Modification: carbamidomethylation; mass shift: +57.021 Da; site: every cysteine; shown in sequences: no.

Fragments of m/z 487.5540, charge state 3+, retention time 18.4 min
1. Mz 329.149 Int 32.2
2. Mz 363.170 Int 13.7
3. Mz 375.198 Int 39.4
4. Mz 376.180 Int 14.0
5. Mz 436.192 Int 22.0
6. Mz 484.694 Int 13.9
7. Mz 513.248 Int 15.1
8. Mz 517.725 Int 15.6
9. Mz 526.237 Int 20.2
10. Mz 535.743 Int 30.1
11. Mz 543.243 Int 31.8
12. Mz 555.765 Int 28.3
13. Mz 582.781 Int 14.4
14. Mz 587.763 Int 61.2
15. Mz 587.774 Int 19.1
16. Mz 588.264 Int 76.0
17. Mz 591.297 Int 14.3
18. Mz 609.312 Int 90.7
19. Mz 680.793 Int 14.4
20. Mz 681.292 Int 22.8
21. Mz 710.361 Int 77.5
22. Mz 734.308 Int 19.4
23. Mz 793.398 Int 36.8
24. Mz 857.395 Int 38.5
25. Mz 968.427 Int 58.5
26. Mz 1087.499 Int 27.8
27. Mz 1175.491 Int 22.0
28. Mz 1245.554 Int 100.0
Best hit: TNASTEM(+15.99)TPHGGNK 99%
Monoisotopic mass: 1459.6362 Da; Mass error: +2.7 ppm; Cleavages seen: 7 of 13; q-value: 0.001; Residues whose order the peaks leave open: T1-N2, T5-E6, P9-H10, G11-K14
Matched peaks:
* 375.198 = y4
* 555.765 = y11-CH4SO^2+
* 587.763 = y11^2+
* 588.264 = y11^2+ iso1
* 609.312 = y6
* 710.361 = y7
* 793.398 = y8-CH4SO
* 857.395 = y8
* 968.427 = y9-H2O
* 1087.499 = y10
* 1245.554 = y12

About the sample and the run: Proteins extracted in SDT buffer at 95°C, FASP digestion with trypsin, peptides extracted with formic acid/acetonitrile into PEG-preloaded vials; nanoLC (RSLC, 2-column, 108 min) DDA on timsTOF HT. Digestion was done with trypsin. Recorded on timsTOF HT.